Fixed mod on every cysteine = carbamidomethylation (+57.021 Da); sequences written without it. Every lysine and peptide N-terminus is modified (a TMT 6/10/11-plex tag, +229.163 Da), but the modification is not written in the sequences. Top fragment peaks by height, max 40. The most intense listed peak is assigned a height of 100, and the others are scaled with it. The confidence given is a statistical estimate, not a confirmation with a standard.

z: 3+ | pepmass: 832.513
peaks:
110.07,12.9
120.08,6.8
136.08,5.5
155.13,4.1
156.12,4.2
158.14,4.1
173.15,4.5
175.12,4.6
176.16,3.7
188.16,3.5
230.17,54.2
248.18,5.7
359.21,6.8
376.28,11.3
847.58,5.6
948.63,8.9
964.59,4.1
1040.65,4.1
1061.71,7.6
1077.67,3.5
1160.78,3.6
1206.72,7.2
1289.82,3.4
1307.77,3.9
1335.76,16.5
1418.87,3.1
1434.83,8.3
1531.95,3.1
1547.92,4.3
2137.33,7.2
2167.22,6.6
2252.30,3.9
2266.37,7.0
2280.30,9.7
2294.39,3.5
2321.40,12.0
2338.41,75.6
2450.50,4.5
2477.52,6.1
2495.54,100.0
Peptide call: EFTKLEEVLTNKK (0.99)
Theoretical neutral mass: 2494.5182 Da | Share of listed intensity explained: 59% | From protein: Glutathione S-transferase omega-1 (GSTO1, P78417) | Taxon: Homo sapiens | Residues whose order the peaks leave open: F2-K4, N11-K12
Peaks accounted for: 120.08 immonium F; 230.17 intact tag; 359.21 b1+; 376.28 y1+; 847.58 y3+; 948.63 y4+; 964.59 b4+; 1061.71 y5+; 1077.67 b5+; 1160.78 y6+; 1206.72 b6+; 1289.82 y7+; 1307.77 a7+; 1335.76 b7+; 1418.87 y8+; 1434.83 b8+; 1531.95 y9+; 1547.92 b9+; 2137.33 y12+; 2495.54 parent+

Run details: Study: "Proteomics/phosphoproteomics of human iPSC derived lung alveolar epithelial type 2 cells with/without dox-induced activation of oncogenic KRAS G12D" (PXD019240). Taxonomy: Homo sapiens. Sample conditions: strain: iPSC line with NKX2-1 GFP and SFTPC tdTomato reporters; material: iPSC-derived alveolar epithelial type 2 cells; genotype: doxycycline-inducible KRAS G12D in AAVS1; extract: whole proteome; tmt mix: doxycycline vs vehicle. Enzyme: trypsin. Measured on Q Exactive HF-X. The software merged each recognised isotope cluster into one peak at charge 1.